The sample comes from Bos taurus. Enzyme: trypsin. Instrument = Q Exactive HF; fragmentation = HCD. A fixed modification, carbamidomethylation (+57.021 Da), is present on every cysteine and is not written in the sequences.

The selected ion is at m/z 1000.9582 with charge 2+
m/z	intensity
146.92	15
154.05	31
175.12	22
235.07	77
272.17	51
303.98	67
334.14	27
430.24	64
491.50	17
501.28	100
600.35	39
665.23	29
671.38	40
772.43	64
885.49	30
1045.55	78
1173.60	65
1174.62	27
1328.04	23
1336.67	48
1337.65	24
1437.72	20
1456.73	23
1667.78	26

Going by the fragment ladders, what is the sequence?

The precursor appears at m/z 1000.9582 with charge 2+; its neutral mass is 1999.902 Da.

y ions, from the C-terminus, starting at water plus a proton (19.018):
y1 175.12: +156.10 = R
y2 272.17: +97.05 = P
y4 430.24: +158.07 = a gap that may be A + S, or G + T (this step gives no order)
y5 501.28: +71.04 = A
y6 600.35: +99.07 = V
y7 671.38: +71.03 = A
y8 772.43: +101.05 = T
y10 1045.55: +273.12 = a gap that may be C(+57.02) + L/I, or S + W (this step gives no order)
y11 1173.60: +128.05 = Q
y12 1336.67: +163.07 = Y
y13 1437.72: +101.05 = T
y15 1667.78: +230.06 = a gap consistent with D + D
Remaining mass between the last y ion and MH+: 333.13 = a gap that may be F + W, or M(+15.99) + W (this step gives no order)

Stepping through the b ions from the N-terminus, beginning from a proton (1.007):
b2 235.07: +234.06 = a gap that may be M(+15.99) + S (this step gives no order)
b3 334.14: +99.07 = V
b ion 665.23: +331.09 = unidentified residues

Together the steps give [234.06 Da]V[230.06 Da]TYQ[273.12 Da]TAVA[158.07 Da]PR, with each open stretch written as its mass.

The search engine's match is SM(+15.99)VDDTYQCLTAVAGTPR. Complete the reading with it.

234.06 = SM(+15.99) (calculated 234.067)
230.06 = DD (calculated 230.054)
273.12 = C(+57.02)L (calculated 273.115)
158.07 = GT (calculated 158.069)
The peptide's calculated mass is 1999.898 Da.

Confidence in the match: 0.99
Peak identities:
y1+: 175.12
b2+: 235.07
y2+: 272.17
b3+: 334.14
y4+: 430.24
y5+: 501.28
y6+: 600.35
b6+: 665.23
y7+: 671.38
y8+: 772.43
y10+: 1045.55
y11+: 1173.60
y12+: 1336.67
y13+: 1437.72
y15+: 1667.78